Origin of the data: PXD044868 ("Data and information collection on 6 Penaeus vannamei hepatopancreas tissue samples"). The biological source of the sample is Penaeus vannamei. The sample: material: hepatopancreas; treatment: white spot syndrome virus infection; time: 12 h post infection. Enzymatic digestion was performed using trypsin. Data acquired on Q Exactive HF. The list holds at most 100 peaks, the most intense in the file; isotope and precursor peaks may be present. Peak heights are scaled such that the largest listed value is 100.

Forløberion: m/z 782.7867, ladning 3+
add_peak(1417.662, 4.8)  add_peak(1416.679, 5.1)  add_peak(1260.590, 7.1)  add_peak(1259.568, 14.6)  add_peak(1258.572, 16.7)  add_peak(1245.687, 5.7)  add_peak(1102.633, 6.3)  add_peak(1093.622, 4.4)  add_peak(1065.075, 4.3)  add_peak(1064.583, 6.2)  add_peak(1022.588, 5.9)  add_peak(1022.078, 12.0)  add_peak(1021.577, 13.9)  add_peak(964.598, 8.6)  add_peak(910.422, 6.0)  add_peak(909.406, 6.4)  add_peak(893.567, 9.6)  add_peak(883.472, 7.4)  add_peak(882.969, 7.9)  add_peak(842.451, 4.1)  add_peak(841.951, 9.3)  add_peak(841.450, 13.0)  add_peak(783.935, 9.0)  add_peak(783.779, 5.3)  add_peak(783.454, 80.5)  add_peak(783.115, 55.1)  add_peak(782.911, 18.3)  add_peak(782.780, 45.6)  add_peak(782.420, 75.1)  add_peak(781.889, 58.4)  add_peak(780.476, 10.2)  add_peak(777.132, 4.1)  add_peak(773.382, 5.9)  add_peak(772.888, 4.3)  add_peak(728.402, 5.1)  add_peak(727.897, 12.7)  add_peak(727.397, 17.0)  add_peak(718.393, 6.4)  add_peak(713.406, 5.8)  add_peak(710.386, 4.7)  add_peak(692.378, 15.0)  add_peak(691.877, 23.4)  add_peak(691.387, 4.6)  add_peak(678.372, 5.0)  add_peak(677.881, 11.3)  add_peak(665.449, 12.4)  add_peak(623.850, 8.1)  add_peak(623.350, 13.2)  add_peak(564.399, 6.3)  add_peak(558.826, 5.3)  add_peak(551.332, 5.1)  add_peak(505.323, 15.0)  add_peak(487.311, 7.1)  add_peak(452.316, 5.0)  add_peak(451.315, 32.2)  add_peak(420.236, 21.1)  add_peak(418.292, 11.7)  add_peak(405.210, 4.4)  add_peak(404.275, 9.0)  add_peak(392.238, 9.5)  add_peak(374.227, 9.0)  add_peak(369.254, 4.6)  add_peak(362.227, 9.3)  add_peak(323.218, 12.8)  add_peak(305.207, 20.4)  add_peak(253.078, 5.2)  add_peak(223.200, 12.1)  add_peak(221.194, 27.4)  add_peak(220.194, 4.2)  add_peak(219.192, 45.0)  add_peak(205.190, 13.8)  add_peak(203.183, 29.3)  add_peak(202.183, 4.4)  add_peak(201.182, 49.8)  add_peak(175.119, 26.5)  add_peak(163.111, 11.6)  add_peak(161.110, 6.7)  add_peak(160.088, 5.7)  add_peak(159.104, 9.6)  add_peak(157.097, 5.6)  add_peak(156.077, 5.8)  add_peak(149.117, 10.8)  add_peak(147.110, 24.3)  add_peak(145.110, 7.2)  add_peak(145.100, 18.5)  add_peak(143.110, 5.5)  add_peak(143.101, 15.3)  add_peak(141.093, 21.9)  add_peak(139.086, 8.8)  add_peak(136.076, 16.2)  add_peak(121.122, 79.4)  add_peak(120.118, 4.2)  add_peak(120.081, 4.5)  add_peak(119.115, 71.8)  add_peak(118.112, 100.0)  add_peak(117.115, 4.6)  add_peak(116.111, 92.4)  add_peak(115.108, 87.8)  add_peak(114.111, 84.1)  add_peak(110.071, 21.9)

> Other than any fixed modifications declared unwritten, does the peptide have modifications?
Yes, an iTRAQ 8-plex tag on the N-terminus, an iTRAQ 8-plex tag on K2 and an iTRAQ 8-plex tag on K12.

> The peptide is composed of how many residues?
It has 12 residues.

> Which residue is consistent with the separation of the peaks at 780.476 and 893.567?
Gap: 113.091 | Match: leucine or isoleucine (L/I) | Residue mass: 113.084

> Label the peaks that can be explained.
110.071 imm. H, 114.111 tag reporter, 115.108 tag reporter, 116.111 tag reporter, 117.115 tag reporter, 118.112 tag reporter, 119.115 tag reporter, 120.118 tag reporter, 121.122 tag reporter, 136.076 imm. Y, 392.238 a1, 420.236 b1, 451.315 y1, 452.316 y1 iso1, 551.332 y7 2+, 558.826 b4 2+, 564.399 y2, 623.350 b5 2+, 623.850 b5 2+ iso1, 665.449 y3, 691.877 b6 2+, 692.378 b6 2+ iso1, 718.393 b7-H2O 2+, 727.397 b7 2+, 727.897 b7 2+ iso1, 728.402 b7 2+ iso2, 780.476 y4, 782.780 p 3+, 783.115 p 3+ iso1, 783.454 p 3+ iso2, 841.450 b9 2+, 841.951 b9 2+ iso1, 842.451 b9 2+ iso2, 882.969 b10-H2O 2+, 883.472 b10-H2O 2+ iso1, 893.567 y5, 964.598 y6, 1245.687 b5

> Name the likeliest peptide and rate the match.
[iTRAQ8plex]-DK[iTRAQ8plex]TYEHALDTIK[iTRAQ8plex]
Est. probability: 0.99

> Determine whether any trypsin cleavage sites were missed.
The missed-cleavage count is 1, with no cut after K2.

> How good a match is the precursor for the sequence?
Taking 782.7859 as the calculated m/z, the error equals +1.0 ppm.

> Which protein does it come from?
PCI domain-containing protein (C7M84_003718, A0A3R7MIP7), residues 359 to 370.

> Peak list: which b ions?
b1, b4, b5, b6, b7 and b9.